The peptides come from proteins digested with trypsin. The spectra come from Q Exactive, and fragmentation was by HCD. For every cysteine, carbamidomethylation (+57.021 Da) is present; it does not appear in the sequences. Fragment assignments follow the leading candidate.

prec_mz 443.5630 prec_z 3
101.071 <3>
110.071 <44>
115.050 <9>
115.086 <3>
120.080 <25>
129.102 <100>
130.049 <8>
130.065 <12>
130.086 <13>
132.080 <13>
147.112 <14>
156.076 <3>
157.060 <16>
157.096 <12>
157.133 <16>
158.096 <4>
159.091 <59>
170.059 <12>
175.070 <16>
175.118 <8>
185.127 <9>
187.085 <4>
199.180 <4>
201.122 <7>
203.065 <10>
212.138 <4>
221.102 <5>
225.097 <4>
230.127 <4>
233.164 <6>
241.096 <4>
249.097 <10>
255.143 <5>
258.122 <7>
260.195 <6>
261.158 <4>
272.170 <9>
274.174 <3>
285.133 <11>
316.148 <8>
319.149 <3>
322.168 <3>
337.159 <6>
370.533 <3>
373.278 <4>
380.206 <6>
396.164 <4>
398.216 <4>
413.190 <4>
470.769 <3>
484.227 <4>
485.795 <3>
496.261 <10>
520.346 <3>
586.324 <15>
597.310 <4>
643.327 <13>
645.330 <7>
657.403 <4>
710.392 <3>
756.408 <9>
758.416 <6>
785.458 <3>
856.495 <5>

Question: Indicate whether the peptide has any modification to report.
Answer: No, there is none to report.

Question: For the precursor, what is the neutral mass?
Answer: 1327.667 Da, where the mass equals 3 times (m/z − 1.00728).

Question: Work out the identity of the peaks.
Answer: y1 (175.118); y2 (272.170); y4 (496.261); y5 (643.327); y5++ (322.168); y6 (756.408); y8++ (470.769); b2 (203.065); y2-NH3 (255.143); a2 (175.070); immonium H (110.071); immonium F (120.080); immonium W (159.091)

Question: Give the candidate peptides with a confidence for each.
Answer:
#1 DSWAILFSHPR | confident
Probable co-eluting peptide: GVSDLAQHFLLK/3 at m/z 443.25, with y1 (147.112); b2 (157.096); y2 (260.195); y3 (373.278); y4 (520.346); y5 (657.403); y6 (785.458); y7 (856.495)